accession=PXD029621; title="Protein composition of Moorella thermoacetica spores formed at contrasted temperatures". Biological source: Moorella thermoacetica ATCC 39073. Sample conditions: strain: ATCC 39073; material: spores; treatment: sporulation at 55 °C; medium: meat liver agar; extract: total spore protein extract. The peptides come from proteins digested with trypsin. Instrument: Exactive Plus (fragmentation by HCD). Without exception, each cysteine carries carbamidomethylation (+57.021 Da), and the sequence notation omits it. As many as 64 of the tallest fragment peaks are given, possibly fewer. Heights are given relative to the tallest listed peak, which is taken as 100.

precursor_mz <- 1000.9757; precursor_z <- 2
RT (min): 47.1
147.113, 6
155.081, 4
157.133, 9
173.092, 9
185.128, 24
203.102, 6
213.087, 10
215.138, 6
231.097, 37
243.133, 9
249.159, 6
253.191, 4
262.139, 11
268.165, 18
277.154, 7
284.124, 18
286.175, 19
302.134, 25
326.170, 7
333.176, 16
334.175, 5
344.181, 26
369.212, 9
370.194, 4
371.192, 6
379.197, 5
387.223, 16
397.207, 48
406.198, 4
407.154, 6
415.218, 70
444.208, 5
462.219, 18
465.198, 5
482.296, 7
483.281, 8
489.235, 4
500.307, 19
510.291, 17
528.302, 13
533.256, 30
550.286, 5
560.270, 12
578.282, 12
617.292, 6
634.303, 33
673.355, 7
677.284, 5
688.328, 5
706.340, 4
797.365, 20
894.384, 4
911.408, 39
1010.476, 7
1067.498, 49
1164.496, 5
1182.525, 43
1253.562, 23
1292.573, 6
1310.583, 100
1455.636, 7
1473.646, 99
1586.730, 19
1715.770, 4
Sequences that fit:
- IATEIYGADGVNYTAEADK [99%]
Molecular formula: C87H133N21O33; Precursor error: -0.3 ppm; Intensity explained: 91%; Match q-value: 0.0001; Stretches of unproven order: I1-A2
Marked peaks: y13 = 1310.58, y14 = 1473.65, b4 = 415.22, y10 = 1067.50, b4-18 = 397.21, y11 = 1182.53, y8 = 911.41, TE internal = 231.10, y6 = 634.30, y5 = 533.26, TEI internal = 344.18, ATE internal = 302.13, b2 = 185.13, y12 = 1253.56, y7 = 797.37, b3 = 286.18, y15 = 1586.73, a5 = 500.31, b3-18 = 268.17, ATE-18 internal = 284.12, y4 = 462.22, b5-18 = 510.29, a4 = 387.22, y3 = 333.18, b5 = 528.30, y2 = 262.14, TE-18 internal = 213.09, a2 = 157.13, EI internal = 243.13, AT internal = 173.09, TEI-18 internal = 326.17, y14-18 = 1455.64, b6-18 = 673.36, IY internal = 277.15, y9 = 1010.48, TE-28 internal = 203.10, IY-28 internal = 249.16, YGAD internal = 407.15, y1 = 147.11, y13-18 = 1292.57, EI-28 internal = 215.14, y4-18 = 444.21, IYG internal = 334.18, YTAE internal = 465.20, AT-18 internal = 155.08, y16 = 1715.77, y8-17 = 894.38, EIY internal = 406.20